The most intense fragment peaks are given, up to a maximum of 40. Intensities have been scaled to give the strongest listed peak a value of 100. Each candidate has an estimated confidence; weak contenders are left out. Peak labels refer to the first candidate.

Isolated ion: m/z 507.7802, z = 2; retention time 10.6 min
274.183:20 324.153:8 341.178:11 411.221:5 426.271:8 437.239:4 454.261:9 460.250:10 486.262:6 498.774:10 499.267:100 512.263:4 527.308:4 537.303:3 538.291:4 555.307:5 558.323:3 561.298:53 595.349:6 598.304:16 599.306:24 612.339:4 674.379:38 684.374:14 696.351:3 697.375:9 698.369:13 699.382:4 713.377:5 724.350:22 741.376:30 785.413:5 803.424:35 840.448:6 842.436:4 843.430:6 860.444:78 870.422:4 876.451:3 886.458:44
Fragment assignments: precursor-NH3(2+) (499.267), y8 (860.444), y5 (561.298), y6 (674.379), y7 (803.424), b7 (741.376), b7-NH3 (724.350), y2 (274.183), b3 (341.178), y4 (460.250), precursor-H2O(2+) (498.774), b4 (454.261), a4 (426.271), b3-NH3 (324.153), b8 (840.448), y8-NH3 (843.430), a7 (713.377), b5 (555.307), y7-H2O (785.413), b4-NH3 (437.239), y8-H2O (842.436), b5-NH3 (538.291), b6 (612.339), b5-H2O (537.303)
Putative peptide: [Delta:H(2)C(2)]-KGEITGEVR - 45% or [Delta:H(2)C(2)]-KGELTGEVR - 45%
Measured neutral mass: 1013.546 Da

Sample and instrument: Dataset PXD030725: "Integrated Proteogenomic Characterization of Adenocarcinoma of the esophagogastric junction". The biological material was derived from Homo sapiens. Recorded for this sample: material: esophagogastric junction tissue. Proteins were subjected to digestion with trypsin. Instrument of acquisition: autoflex.